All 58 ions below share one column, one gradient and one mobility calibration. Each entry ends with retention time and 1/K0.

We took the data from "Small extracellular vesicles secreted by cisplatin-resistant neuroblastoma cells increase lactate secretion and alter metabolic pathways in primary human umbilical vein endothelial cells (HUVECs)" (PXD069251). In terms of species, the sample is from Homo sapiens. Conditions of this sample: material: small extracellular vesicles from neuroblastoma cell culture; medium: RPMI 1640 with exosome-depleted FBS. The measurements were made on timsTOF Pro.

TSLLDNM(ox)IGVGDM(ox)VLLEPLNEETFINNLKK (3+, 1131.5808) RT 54.9 min; 1/K0 = 1.076
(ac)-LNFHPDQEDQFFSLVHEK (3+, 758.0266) RT 44.0 min; 1/K0 = 1.005
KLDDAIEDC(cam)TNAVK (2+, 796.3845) RT 20.9 min; 1/K0 = 1.018
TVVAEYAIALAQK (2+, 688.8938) RT 37.6 min; 1/K0 = 1.043
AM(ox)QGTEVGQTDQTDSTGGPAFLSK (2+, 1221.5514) RT 26.4 min; 1/K0 = 1.274
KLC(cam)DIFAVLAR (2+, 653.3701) RT 44.2 min; 1/K0 = 0.970
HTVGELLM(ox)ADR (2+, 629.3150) RT 21.5 min; 1/K0 = 0.944
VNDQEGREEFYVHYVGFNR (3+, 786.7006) RT 29.7 min; 1/K0 = 0.994
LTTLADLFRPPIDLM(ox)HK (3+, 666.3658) RT 46.8 min; 1/K0 = 0.896
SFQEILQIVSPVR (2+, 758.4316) RT 51.4 min; 1/K0 = 1.026
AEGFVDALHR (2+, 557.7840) RT 21.5 min; 1/K0 = 0.883
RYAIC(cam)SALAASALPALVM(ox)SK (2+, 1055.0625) RT 42.7 min; 1/K0 = 1.227
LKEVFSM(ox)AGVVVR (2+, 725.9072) RT 26.2 min; 1/K0 = 1.000
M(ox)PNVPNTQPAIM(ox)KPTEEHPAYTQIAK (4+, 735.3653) RT 22.7 min; 1/K0 = 1.000
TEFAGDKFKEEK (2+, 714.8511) RT 11.7 min; 1/K0 = 1.010
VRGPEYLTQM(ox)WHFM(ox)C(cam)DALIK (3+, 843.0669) RT 38.2 min; 1/K0 = 0.947
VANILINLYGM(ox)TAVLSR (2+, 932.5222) RT 51.4 min; 1/K0 = 1.240
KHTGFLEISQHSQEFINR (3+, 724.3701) RT 24.2 min; 1/K0 = 0.896
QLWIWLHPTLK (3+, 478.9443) RT 43.9 min; 1/K0 = 0.800
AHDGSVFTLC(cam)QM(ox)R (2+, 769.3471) RT 21.0 min; 1/K0 = 1.005
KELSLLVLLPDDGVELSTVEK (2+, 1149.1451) RT 51.8 min; 1/K0 = 1.291
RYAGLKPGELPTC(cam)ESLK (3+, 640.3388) RT 23.1 min; 1/K0 = 0.858
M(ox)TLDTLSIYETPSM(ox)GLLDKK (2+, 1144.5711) RT 38.3 min; 1/K0 = 1.290
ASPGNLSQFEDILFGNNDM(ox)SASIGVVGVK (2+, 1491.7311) RT 56.2 min; 1/K0 = 1.379
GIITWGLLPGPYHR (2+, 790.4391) RT 43.7 min; 1/K0 = 1.083
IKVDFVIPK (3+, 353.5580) RT 31.4 min; 1/K0 = 0.728
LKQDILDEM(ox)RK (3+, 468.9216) RT 12.5 min; 1/K0 = 0.766
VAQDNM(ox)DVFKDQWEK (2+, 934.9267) RT 23.7 min; 1/K0 = 1.113
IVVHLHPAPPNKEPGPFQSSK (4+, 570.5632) RT 20.9 min; 1/K0 = 0.873
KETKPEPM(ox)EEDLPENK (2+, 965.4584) RT 10.8 min; 1/K0 = 1.104
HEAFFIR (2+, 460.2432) RT 20.4 min; 1/K0 = 0.838
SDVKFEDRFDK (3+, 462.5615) RT 15.8 min; 1/K0 = 0.769
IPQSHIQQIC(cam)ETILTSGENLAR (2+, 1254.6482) RT 43.6 min; 1/K0 = 1.288
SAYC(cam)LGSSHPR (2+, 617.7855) RT 10.6 min; 1/K0 = 0.930
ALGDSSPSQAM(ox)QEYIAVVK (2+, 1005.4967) RT 32.3 min; 1/K0 = 1.166
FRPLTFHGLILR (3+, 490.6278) RT 34.7 min; 1/K0 = 0.831
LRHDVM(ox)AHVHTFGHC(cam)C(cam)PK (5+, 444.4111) RT 9.8 min; 1/K0 = 0.802
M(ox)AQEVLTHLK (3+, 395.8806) RT 16.3 min; 1/K0 = 0.723
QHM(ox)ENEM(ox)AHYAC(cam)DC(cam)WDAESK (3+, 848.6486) RT 15.2 min; 1/K0 = 0.924
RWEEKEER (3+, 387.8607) RT 8.7 min; 1/K0 = 0.726
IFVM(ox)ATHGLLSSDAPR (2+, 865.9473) RT 28.7 min; 1/K0 = 1.171
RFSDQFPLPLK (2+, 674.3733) RT 35.3 min; 1/K0 = 0.961
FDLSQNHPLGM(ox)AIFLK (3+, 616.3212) RT 39.6 min; 1/K0 = 0.887
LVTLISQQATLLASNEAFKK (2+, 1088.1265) RT 41.7 min; 1/K0 = 1.350
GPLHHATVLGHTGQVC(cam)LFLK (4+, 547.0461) RT 27.8 min; 1/K0 = 0.872
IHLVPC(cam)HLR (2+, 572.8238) RT 16.0 min; 1/K0 = 0.918
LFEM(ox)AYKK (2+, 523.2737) RT 13.5 min; 1/K0 = 0.878
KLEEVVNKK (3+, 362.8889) RT 7.7 min; 1/K0 = 0.692
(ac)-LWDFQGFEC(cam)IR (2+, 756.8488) RT 56.4 min; 1/K0 = 1.012
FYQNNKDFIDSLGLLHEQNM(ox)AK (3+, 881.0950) RT 37.4 min; 1/K0 = 1.112
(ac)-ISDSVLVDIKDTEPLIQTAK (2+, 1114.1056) RT 48.4 min; 1/K0 = 1.341
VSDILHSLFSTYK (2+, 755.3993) RT 44.0 min; 1/K0 = 1.042
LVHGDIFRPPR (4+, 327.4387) RT 18.8 min; 1/K0 = 0.714
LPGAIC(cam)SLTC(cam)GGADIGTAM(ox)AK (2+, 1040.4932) RT 34.9 min; 1/K0 = 1.188
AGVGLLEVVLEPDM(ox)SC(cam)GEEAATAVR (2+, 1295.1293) RT 50.6 min; 1/K0 = 1.310
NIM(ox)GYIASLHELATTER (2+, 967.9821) RT 40.1 min; 1/K0 = 1.230
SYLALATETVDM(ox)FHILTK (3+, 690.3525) RT 51.6 min; 1/K0 = 0.936
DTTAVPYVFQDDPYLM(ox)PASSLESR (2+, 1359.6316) RT 49.9 min; 1/K0 = 1.331